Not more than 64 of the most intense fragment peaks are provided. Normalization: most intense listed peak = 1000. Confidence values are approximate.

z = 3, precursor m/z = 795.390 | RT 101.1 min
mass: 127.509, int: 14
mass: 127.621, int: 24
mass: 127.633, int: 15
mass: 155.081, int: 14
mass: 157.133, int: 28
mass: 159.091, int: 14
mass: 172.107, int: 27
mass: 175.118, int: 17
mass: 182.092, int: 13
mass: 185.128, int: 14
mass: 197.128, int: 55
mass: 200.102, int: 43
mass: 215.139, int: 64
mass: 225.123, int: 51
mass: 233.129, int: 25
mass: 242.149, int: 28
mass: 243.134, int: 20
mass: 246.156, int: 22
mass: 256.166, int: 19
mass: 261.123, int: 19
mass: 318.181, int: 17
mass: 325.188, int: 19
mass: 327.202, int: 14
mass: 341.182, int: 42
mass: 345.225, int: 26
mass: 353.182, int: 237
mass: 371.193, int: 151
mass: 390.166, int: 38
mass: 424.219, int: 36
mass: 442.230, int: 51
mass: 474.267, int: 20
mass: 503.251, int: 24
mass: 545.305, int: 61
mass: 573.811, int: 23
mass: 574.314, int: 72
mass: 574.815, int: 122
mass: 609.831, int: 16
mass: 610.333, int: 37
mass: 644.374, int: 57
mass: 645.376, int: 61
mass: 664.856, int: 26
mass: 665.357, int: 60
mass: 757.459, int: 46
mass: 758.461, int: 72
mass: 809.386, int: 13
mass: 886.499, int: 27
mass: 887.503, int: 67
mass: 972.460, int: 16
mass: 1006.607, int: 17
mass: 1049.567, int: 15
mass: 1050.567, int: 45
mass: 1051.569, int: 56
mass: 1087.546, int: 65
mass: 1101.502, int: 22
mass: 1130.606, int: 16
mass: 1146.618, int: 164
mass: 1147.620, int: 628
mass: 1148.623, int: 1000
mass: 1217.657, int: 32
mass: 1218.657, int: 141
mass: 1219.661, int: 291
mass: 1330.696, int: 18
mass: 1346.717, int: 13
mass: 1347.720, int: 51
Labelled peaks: y9 809.39, y10 +Y 972.46, y11 +E 1101.50, b2 +AI 185.13, b3 +A 256.17, b4 +A 327.20, a2 157.13, imm. W 159.09
Interpretation: AIAALDGWVTDAVEYGGHDAGAPK
Conf.: very likely
Not ruled out: n/a
Elemental formula: C106H158N28O35 | Calculated monoisotopic mass: 2383.1444 Da | Bonds covered: 6 of 23 | Source protein: L-cysteine:1D-myo-inositol 2-amino-2-deoxy-alpha-D-glucopyranoside ligase (mshC, P9WJM9) | Location: 377-400 | Measured neutral mass: 2383.148 Da | Residues whose order the peaks leave open: A1-I2, L5-V13, G16-K24
Probable co-eluting peptide: ELQAPYELVAEVAR, charge 2, m/z 794.42; its peaks: y1 175.12, b2 243.13, y2 246.16, y3 345.23, b3 371.19, b4 442.23, y4 474.27, y5 545.31, y6 644.37, y7 757.46, y8 886.50, y9 1049.57, y10 1146.62, y11 1217.66

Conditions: Origin (species): Mycobacterium tuberculosis H37Rv. The peptides result from digestion with trypsin. Instrument = Orbitrap Eclipse.